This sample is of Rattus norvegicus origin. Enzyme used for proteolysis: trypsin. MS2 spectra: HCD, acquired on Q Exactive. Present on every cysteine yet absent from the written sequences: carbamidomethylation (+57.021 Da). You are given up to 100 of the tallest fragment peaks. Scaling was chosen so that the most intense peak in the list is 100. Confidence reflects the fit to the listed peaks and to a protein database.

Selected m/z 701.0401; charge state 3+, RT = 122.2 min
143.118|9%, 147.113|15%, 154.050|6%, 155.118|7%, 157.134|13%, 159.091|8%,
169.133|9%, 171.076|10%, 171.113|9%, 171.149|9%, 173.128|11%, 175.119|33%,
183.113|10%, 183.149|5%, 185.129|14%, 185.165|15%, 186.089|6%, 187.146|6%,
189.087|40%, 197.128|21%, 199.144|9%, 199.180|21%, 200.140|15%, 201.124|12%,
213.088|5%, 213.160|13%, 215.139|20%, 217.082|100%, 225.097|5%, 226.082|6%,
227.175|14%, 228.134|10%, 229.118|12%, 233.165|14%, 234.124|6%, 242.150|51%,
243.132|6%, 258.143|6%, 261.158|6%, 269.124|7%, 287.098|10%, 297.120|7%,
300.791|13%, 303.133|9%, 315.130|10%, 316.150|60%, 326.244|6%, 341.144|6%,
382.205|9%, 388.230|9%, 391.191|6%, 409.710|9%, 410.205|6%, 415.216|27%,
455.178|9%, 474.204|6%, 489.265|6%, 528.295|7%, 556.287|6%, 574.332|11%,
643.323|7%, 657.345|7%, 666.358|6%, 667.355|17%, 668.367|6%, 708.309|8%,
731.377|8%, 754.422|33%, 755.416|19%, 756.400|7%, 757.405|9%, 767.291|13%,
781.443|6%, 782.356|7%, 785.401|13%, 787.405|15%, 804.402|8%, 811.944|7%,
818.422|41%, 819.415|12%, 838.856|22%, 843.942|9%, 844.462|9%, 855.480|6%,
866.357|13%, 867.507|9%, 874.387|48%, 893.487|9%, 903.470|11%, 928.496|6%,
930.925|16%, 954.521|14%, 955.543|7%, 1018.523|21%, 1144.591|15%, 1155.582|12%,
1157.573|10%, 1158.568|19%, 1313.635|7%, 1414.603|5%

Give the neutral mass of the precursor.
With 1.00728 as the proton mass, (m/z − 1.00728) × 3 = 2100.098 Da.

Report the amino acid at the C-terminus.
Arginine (R)

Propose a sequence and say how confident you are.
- SEVVILFSAHSLPM(+15.99)SVVNR | very strong, 99%

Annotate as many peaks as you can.
175.119: y1; 189.087: a2; 217.082: b2; 316.150: b3; 326.244: internal-VIL; 388.230: y3; 409.710: y7 2+; 415.216: b4; 528.295: b5; 574.332: y5; 657.345: y12 2+; 754.422: y7-CH4SO; 755.416: y14-CH4SO 2+; 787.405: y14 2+; 818.422: y7; 843.942: y15 2+; 867.507: y8-CH4SO; 893.487: y16 2+; 928.496: b9-H2O; 1018.523: y9; 1155.582: y10

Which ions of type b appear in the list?
b2, b3, b4 and b5.